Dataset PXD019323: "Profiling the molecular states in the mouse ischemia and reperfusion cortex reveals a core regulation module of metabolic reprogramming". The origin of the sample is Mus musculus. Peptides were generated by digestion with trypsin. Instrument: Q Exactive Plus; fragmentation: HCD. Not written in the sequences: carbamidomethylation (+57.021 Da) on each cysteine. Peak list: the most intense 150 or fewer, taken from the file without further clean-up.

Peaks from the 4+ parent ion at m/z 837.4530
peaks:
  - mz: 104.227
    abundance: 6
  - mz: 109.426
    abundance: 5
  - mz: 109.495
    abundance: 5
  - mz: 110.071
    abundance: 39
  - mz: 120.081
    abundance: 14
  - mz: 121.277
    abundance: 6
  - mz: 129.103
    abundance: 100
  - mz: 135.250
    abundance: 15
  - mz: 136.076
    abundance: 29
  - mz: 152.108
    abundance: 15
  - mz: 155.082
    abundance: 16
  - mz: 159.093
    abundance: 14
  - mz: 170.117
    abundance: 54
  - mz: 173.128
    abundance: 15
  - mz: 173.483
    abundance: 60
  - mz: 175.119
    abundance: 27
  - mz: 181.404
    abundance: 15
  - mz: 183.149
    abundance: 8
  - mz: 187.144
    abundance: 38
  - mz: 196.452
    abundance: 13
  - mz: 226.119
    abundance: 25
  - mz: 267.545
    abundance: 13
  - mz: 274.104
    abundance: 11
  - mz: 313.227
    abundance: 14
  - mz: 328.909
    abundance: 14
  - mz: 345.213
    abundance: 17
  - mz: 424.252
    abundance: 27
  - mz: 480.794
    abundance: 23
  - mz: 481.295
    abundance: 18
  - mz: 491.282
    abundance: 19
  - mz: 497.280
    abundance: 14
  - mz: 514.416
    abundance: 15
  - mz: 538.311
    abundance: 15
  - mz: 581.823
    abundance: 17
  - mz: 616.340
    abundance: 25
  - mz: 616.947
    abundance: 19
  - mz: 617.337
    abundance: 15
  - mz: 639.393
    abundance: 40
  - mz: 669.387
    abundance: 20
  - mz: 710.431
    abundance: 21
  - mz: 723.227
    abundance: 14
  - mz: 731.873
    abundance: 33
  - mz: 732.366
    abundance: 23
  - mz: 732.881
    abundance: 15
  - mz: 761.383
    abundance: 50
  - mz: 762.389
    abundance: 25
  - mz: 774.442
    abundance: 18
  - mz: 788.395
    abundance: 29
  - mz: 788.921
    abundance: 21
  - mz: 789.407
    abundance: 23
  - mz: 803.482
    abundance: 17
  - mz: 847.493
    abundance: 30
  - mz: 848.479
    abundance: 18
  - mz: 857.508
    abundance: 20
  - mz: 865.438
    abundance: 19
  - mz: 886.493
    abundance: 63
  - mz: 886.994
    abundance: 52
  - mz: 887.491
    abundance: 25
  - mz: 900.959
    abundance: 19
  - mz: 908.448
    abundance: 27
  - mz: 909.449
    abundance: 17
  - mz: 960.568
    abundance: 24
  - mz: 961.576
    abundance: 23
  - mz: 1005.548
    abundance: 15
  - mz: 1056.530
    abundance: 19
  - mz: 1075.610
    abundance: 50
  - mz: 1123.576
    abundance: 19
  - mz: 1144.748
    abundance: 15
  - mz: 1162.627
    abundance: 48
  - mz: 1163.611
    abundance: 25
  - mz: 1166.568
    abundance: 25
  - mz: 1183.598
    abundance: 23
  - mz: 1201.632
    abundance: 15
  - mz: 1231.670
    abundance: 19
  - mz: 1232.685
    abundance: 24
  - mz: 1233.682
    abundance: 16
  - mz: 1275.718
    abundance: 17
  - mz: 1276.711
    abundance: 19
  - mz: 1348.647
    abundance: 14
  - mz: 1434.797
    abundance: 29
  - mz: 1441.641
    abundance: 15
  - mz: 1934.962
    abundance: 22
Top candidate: KVADALANAAGHLDDLPGALSALSDLHAHK[+86.0368]LR
ID confidence: 0.40
Peaks accounted for: 110.071 is H immonium; 175.119 is y1+; 226.119 is internal PGA; 424.252 is y6++; 480.794 is y7++; 481.295 is y7++ M+1; 538.311 is y8++; 581.823 is y9++; 639.393 is y4+; 669.387 is b7+; 710.431 is y5+; 731.873 is b15++; 788.395 is b16++; 847.493 is y6+; 865.438 is b18++; 886.493 is y16++; 886.994 is y16++ M+1; 887.491 is y16++ M+2; 900.959 is b19++; 960.568 is y7+; 961.576 is y7+ M+1; 1075.610 is y8+; 1162.627 is y9+; 1232.685 is b13+; 1233.682 is b13+ M+1; 1275.718 is y10+; 1276.711 is y10+ M+1